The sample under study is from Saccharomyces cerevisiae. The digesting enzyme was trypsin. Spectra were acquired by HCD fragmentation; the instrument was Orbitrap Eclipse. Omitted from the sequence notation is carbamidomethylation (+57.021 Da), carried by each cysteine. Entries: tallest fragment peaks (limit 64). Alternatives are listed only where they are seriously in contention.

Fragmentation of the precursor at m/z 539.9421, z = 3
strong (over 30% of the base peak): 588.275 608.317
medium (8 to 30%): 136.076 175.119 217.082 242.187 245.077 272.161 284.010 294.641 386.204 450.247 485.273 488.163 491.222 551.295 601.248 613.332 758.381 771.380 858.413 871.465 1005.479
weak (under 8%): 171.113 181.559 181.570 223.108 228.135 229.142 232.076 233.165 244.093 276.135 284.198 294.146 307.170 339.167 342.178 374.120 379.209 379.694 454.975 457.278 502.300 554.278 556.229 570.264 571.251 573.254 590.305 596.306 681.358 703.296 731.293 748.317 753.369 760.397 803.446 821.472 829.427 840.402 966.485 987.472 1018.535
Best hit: TK(ac)NVQFSYGTAGFR
Estimated confidence: 80%
Other contenders: (ac)-TKNVQFSYGTAGFR (prob. 15%)
The peaks do not settle the modification site.
Protein: Phosphoacetylglucosamine mutase (PCM1, P38628)
Protein's organism: Saccharomyces cerevisiae
Observed mass: 1616.804 Da
Explained peaks for the first candidate: 136.076 [immonium Y], 175.119 [y1], 272.161 [b2], 276.135 [internal AGF], 307.170 [b5++], 342.178 [internal NVQ], 379.209 [y3], 386.204 [b3], 450.247 [y4], 457.278 [a4], 485.273 [b4], 551.295 [y5], 590.305 [y6-H2O], 596.306 [b5-NH3], 608.317 [y6], 613.332 [b5], 753.369 [y7-H2O], 760.397 [b6], 771.380 [y7], 829.427 [b7-H2O], 840.402 [y8-H2O], 858.413 [y8], 987.472 [y9-H2O], 1005.479 [y9]